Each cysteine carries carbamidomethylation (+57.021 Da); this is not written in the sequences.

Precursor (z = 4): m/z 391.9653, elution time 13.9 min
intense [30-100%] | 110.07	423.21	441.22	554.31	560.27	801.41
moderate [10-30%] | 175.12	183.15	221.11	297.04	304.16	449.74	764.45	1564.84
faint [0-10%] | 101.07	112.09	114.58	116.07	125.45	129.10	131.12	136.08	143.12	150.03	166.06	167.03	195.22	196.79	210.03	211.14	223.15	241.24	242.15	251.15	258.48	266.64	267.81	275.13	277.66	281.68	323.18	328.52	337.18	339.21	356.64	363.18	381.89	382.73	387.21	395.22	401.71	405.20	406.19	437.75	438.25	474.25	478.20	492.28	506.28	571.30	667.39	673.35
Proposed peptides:
1. HERHIQPIIHER: 99%
Formula: C68H109N25O18; Calculated mass: 1563.8382 Da; Matched intensity: 82%; Residues whose order the peaks leave open: H1-R3
Annotated peaks: 101.07: imm(Q); 110.07: imm(H); 112.09: imm(R-17); 175.12: y1; 183.15: internal-PI-28; 211.14: internal-PI; 221.11: y3^2; 223.15: internal-HI-28; 242.15: internal-IQ; 251.15: internal-HI; 267.81: b6^3; 277.66: y4^2; 304.16: y2; 337.18: b5^2; 382.73: y6^2; 395.22: a3; 405.20: b3-18; 406.19: b3-17; 423.21: b3; 437.75: y7-18^2; 438.25: y7-17^2; 441.22: y3; 449.74: b7^2; 506.28: b8^2; 554.31: y4; 560.27: b4; 667.39: y5; 673.35: b5; 764.45: y6; 801.41: b6; 1564.84: precursor

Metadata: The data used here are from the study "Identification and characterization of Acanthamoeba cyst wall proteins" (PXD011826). organism=Acanthamoeba castellanii str. Neff. Conditions of this sample: strain: Neff; material: purified mature cyst walls. The peptides result from digestion with trypsin.